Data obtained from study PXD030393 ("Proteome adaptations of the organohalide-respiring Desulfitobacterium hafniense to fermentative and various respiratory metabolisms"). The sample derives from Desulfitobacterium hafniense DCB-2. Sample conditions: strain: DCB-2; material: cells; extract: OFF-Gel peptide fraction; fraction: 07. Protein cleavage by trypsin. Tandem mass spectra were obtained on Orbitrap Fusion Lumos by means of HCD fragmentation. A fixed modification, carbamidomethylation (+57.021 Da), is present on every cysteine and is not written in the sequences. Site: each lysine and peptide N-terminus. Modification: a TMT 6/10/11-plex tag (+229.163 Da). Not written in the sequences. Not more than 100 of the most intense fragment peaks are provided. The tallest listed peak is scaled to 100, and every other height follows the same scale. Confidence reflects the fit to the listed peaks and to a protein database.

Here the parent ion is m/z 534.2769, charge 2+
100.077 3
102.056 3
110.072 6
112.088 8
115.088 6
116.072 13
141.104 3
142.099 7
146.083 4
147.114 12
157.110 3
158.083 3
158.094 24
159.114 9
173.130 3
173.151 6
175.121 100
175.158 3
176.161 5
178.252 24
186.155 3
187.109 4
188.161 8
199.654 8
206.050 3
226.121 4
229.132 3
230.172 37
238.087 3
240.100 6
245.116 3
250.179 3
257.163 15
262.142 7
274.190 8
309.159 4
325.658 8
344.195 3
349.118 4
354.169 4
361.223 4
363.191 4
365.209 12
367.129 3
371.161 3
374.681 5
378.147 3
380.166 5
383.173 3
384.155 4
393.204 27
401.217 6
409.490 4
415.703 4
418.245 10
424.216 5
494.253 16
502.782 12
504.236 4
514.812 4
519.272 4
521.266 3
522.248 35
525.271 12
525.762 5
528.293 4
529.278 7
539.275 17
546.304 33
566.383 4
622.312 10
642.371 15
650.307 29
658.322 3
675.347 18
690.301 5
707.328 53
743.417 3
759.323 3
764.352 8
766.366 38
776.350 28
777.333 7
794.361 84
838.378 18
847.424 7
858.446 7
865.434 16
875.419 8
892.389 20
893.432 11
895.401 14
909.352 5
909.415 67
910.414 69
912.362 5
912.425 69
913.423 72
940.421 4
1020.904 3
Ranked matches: {"M(diox)EQGSVR": "90%"}
PTMs: dioxidation on M1; Theoretical neutral mass: 1066.5280 Da; Precursor mass error: +10.5 ppm; Explained intensity: 52%; Backbone bonds with an ion: 6 of 6; Protein match: Aspartyl/glutamyl-tRNA(Asn/Gln) amidotransferase subunit B (gatB, B8FP47); Precursor neutral mass: 1066.539 Da
Fragment assignments: 175.121 = y1+, 274.190 = y2+, 361.223 = y3+, 418.245 = y4+, 546.304 = y5+, 675.347 = y6+, 393.204 = b1+, 522.248 = b2+, 650.307 = b3+, 707.328 = b4+, 794.361 = b5+, 893.432 = b6+, 157.110 = y1-H2O+, 158.094 = y1-NH3+, 257.163 = y2-NH3+, 344.195 = y3-NH3+, 401.217 = y4-NH3+, 528.293 = y5-H2O+, 529.278 = y5-NH3+, 658.322 = y6-NH3+, 504.236 = b2-H2O+, 690.301 = b4-NH3+, 776.350 = b5-H2O+, 777.333 = b5-NH3+, 875.419 = b6-H2O+, 365.209 = a1+, 494.253 = a2+, 622.312 = a3+, 766.366 = a5+, 865.434 = a6+, 525.271 = precursor-H2O++, 525.762 = precursor-NH3++, 159.114 = internal-SV-CO, 187.109 = internal-SV, 102.056 = immonium E, 112.088 = immonium R-NH3, 230.172 = intact tag